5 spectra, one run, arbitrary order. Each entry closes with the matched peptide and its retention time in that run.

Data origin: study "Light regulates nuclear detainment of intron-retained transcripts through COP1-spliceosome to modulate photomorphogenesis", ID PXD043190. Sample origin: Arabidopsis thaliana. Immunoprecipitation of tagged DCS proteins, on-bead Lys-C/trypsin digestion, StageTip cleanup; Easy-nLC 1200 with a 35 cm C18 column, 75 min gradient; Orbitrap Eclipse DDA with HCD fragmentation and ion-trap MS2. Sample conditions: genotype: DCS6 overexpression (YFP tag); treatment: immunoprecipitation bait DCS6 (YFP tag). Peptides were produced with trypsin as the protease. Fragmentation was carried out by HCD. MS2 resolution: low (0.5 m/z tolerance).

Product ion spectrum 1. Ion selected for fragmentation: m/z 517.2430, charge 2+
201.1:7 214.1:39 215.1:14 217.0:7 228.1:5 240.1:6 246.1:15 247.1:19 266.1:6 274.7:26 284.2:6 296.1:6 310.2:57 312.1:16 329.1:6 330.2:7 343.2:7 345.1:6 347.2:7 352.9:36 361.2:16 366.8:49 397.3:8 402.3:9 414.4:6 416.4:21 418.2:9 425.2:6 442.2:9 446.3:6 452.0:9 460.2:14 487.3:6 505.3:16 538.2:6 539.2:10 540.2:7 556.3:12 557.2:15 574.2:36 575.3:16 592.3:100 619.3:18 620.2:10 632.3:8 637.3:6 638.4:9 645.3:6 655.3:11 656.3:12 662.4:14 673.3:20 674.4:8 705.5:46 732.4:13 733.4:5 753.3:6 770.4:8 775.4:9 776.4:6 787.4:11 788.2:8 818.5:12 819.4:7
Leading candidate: NVSTGDVNVE (confidence 0.99)
Annotated peaks: b2 at 214.1; b6 at 574.2; b7 at 673.3; y2 at 247.1; y3 at 361.2; y5 at 575.3; b6-NH3 or y5-H2O at 557.2; y4 at 460.2; b6-H2O at 556.3; b7-NH3 at 656.3; b8 at 787.4; b7-H2O at 655.3; b4 at 402.3; b5-NH3 or y4-H2O at 442.2; y6 at 632.3; b8-NH3 at 770.4; b7+i at 674.4; y3-H2O at 343.2; a7 at 645.3; b3-NH3 at 284.2
Recorded at 35.9 min

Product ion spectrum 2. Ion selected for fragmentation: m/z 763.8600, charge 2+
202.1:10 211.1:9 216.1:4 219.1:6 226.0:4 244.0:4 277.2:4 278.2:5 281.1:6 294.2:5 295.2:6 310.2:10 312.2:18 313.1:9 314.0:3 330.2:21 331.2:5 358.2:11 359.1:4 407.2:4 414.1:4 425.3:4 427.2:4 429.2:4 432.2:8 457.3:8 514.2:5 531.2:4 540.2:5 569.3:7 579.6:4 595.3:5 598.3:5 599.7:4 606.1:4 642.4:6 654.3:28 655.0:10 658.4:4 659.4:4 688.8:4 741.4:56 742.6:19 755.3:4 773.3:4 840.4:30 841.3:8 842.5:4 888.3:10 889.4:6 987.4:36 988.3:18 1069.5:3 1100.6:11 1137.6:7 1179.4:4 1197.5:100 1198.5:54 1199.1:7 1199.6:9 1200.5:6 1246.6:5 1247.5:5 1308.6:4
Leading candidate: NSQPLFVSGGDDYK (confidence 0.99)
Annotated peaks: y11 at 1197.5; y7 at 741.4; y11+i at 1198.5; y9 at 987.4; y8 at 840.4; y6 at 654.3; b3 at 330.2; b3-H2O at 312.2; y9+i at 988.3; y10 at 1100.6; b2 at 202.1; y2 at 310.2; y8+i at 841.3; y3 at 425.3; a6 at 659.4; b4 at 427.2; y3-H2O at 407.2; y12-NH3 at 1308.6
Recorded at 46.2 min

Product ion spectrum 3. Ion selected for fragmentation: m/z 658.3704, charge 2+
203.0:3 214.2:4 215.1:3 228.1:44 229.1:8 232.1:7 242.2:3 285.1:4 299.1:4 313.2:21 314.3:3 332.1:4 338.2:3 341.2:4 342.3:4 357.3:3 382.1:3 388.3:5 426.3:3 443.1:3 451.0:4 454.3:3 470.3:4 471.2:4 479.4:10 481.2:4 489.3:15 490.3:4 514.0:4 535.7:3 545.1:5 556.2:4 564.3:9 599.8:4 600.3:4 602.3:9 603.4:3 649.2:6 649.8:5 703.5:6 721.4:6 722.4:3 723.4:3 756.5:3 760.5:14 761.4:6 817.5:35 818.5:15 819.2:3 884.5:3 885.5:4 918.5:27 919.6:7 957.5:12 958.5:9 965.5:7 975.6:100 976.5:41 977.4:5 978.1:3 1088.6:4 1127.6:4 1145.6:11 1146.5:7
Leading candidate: VAGIGTGGTITGVGR (confidence 0.99)
Annotated peaks: y11 at 975.6; b3 at 228.1; y11+i at 976.5; y9 at 817.5; y10 at 918.5; a4 or y3-H2O at 313.2; y9+i at 818.5; y5 at 489.3; y8 at 760.5; y11-H2O or a12 at 957.5; y13 at 1145.6; y11-H2O²⁺ at 479.4; y6 at 602.3; y13-H2O²⁺ at 564.3; y10+i at 919.6; y2 at 232.1; y13+i at 1146.5; y8+i at 761.4; y7 at 703.5; y4 at 388.3; y12 at 1088.6; b4 at 341.2; b6-H2O at 481.2; y2-H2O at 214.2; y13-H2O at 1127.6; b7 at 556.2; y5+i at 490.3; y6+i at 603.4
Recorded at 44.5 min

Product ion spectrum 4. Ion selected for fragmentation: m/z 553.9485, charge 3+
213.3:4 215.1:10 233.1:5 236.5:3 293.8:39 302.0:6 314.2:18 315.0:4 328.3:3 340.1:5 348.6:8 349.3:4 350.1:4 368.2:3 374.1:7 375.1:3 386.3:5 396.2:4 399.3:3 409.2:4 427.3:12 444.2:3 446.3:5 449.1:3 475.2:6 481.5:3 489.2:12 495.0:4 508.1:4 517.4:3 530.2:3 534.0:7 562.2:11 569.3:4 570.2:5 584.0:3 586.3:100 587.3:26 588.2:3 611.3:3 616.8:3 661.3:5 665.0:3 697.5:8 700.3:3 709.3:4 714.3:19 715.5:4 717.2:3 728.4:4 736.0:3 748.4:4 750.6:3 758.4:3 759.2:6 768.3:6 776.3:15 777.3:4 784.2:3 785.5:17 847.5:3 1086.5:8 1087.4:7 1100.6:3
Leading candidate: VDVIFSDVAQPDQAR (confidence 0.99)
Annotated peaks: y5 at 586.3; y5²⁺ at 293.8; y5+i at 587.3; y6 at 714.3; b3 at 314.2; y7 at 785.5; b7 at 776.3; b4 at 427.3; y4 at 489.2; b2 at 215.1; y10 at 1086.5; y10+i at 1087.4; b6 at 661.3; y6+i at 715.5; b4-H2O at 409.2; y5-NH3 at 569.3; b7+i at 777.3
Recorded at 57.7 min

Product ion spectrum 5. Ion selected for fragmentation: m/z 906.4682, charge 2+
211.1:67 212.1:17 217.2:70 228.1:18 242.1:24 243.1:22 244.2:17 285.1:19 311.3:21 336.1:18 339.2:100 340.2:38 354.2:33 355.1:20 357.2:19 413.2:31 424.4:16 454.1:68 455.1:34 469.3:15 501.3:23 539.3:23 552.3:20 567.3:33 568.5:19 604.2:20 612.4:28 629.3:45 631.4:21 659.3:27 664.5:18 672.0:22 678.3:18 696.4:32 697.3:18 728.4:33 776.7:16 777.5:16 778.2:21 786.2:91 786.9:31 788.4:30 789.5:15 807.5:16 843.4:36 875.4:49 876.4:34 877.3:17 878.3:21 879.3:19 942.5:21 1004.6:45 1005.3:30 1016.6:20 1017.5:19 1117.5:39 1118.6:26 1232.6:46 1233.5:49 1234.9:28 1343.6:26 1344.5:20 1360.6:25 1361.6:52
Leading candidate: AGLPLQDLEFVQFHPT (confidence 0.99)
Annotated peaks: b4 at 339.2; y13²⁺ at 786.2; y2 at 217.2; y7 at 875.4; y10 at 1232.6; y8 at 1004.6; y5 at 629.3; y9 at 1117.5; y7+i at 876.4; y3 at 354.2; y6 at 728.4; y11-NH3 at 1343.6; y9+i at 1118.6; y11 at 1360.6; b3 at 242.1; y4 at 501.3; y11-H2O²⁺ at 672.0; a6 at 552.3; y11-NH3+i at 1344.5; b7-NH3 at 678.3; y3-H2O at 336.1; a5 at 424.4
Recorded at 79.2 min